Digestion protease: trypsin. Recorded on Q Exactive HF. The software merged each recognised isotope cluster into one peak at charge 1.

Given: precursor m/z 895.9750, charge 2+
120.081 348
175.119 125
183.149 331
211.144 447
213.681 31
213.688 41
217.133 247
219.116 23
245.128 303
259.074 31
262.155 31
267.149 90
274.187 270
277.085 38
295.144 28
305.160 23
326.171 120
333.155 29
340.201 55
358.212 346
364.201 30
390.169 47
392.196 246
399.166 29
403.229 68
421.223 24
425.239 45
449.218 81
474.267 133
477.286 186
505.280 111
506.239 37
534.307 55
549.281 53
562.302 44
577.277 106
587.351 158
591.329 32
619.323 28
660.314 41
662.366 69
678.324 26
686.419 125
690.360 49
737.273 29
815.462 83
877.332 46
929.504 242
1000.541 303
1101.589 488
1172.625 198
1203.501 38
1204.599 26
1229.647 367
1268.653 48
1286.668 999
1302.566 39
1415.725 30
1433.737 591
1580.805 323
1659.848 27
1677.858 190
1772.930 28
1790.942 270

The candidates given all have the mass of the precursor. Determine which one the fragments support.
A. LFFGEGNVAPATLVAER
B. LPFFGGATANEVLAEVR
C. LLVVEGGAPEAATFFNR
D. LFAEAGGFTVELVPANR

B: LPFFGGATANEVLAEVR. Matching b and y ions: 5 for A, 23 for B, 2 for C and 2 for D.

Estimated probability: 0.99
Peaks accounted for: {"immonium F": 120.081, "y(1)": 175.119, "a(2)": 183.149, "b(2)": 211.144, "internal-PF-CO": 217.133, "internal-PF": 245.128, "internal-FF-CO": 267.149, "y(2)": 274.187, "internal-FF": 295.144, "internal-FGGA": 333.155, "b(3)-H2O": 340.201, "b(3)": 358.212, "internal-PFF": 392.196, "y(3)": 403.229, "internal-PFFG": 449.218, "y(4)": 474.267, "a(4)": 477.286, "b(4)": 505.280, "internal-PFFGG": 506.239, "a(5)": 534.307, "b(5)": 562.302, "internal-PFFGGA": 577.277, "y(5)": 587.351, "a(6)": 591.329, "b(6)": 619.323, "a(7)": 662.366, "y(6)": 686.419, "b(7)": 690.360, "y(7)": 815.462, "y(8)": 929.504, "y(9)": 1000.541, "y(10)": 1101.589, "y(11)": 1172.625, "b(12)": 1204.599, "y(12)": 1229.647, "y(13)-H2O": 1268.653, "y(13)": 1286.668, "y(14)-H2O": 1415.725, "y(14)": 1433.737, "y(15)": 1580.805, "y(16)-H2O": 1659.848, "y(16)": 1677.858, "parent": 1790.942}